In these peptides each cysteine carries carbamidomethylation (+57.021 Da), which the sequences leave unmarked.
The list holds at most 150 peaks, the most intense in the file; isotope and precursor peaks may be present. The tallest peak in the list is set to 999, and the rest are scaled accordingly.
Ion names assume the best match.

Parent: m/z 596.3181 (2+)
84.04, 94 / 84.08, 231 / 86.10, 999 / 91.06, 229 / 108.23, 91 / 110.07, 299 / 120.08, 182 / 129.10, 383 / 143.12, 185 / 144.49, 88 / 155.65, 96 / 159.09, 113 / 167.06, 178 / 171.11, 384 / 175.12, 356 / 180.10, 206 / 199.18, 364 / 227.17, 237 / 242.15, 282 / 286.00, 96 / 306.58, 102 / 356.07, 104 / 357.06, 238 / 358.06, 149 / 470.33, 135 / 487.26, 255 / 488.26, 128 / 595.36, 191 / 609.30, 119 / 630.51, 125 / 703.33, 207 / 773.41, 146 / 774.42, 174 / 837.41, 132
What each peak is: 175.12 is y1, 609.30 is y5, 837.41 is y7, 171.11 is b2, 242.15 is b3, 773.41 is y7-CH4SO, 143.12 is a2, 86.10 is L/I immonium
Proposed peptide: VAAIIDSM(+15.99)TVR (90%)
PTMs: oxidation on M8 | Monoisotopic mass: 1190.6329 Da | Precursor mass error: -9.4 ppm | Explained intensity: 36% | Bond coverage: 5 of 10 | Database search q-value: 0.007 | Protein's organism: Nitrospira moscoviensis | Observed mass: 1190.622 Da | Order not fixed by the main ion series: V1-A2, I5-D6, S7-V10

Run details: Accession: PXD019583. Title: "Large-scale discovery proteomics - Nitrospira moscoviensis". The sample derives from Nitrospira moscoviensis. Conditions of this sample: run type: fraction series; strain: M-1; genome: NZ_CP011801.1; material: cells; medium: NOB mineral salts medium with nitrite; setting: membrane bioreactor, steady state; extract: soluble protein fraction, high pH reversed-phase fractionated; fraction: high pH fraction 6. Digestion protease: trypsin. Instrument of acquisition: Q Exactive.